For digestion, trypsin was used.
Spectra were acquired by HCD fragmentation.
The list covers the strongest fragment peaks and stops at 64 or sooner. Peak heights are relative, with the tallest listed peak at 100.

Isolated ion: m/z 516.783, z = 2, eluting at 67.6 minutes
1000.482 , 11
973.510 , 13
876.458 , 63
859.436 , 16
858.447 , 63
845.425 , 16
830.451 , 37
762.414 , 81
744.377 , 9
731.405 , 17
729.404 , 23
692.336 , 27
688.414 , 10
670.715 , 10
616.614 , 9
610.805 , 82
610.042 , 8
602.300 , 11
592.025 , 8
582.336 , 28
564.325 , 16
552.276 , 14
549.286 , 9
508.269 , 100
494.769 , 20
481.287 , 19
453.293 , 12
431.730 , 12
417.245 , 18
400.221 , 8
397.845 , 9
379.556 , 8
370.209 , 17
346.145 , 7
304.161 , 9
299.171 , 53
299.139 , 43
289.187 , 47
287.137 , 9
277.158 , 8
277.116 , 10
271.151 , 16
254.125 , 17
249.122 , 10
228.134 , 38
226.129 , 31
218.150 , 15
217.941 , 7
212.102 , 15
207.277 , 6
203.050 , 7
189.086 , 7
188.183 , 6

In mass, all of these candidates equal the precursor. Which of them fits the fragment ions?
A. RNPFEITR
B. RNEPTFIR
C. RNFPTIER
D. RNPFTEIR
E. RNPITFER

Choose E, RNPITFER. b and y ions matched in the spectrum: 4 for A, 5 for B, 7 for C, 5 for D and 9 for E.

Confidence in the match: very strong, 99%
Annotated peaks:
508.269: precursor-NH3++
762.414: y6
876.458: y7
858.447: b7
830.451: a7
582.336: b5
729.404: b6
481.287: b4
254.125: b2-NH3
564.325: b5-H2O
859.436: y7-NH3
271.151: b2
212.102: internal NP
552.276: y4
453.293: a4
249.122: internal TF
277.116: internal FE
304.161: y2
287.137: y2-NH3